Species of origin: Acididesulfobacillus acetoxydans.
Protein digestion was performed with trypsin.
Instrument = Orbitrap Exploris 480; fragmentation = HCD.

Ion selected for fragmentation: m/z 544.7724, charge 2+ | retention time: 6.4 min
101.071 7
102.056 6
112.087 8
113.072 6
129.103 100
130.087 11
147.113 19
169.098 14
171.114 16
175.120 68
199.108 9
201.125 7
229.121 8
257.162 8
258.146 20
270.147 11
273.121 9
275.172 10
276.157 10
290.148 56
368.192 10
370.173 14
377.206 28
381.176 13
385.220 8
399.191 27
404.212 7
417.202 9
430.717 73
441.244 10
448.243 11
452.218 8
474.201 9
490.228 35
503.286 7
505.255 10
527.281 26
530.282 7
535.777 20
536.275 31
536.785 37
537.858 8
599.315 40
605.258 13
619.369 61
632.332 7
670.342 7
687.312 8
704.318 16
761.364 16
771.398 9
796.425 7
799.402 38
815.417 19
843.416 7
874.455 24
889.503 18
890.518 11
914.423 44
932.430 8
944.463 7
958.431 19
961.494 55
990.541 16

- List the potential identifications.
  LDRVDAEDR
Probability correct: 0.99

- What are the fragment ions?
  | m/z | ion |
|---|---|
| 175.120 | y(1) +R |
| 290.148 | y(2) +D |
| 490.228 | y(4) +AE |
| 605.258 | y(5) +D |
| 704.318 | y(6) +V |
| 430.717 | y(7)^2 +R |
| 229.121 | b(2) +LD |
| 385.220 | b(3) +R |
| 599.315 | b(5) +VD |
| 670.342 | b(6) +A |
| 799.402 | b(7) +E |
| 914.423 | b(8) +D |
| 273.121 | y(2)-17 |
| 843.416 | y(7)-17 |
| 958.431 | y(8)-17 |
| 368.192 | b(3)-17 |
| 201.125 | a(2) |
| 771.398 | a(7) |
| 535.777 | precursor-18^2 |
| 102.056 | imm. E |
| 112.087 | imm. R-17 |
Looks chimeric with: KSLEEVEQK (2+), giving y(1) 147.113, y(2) 275.172, y(4) 503.286, y(5) 632.332, b(7) 815.417, y(7) 874.455, y(8) 961.494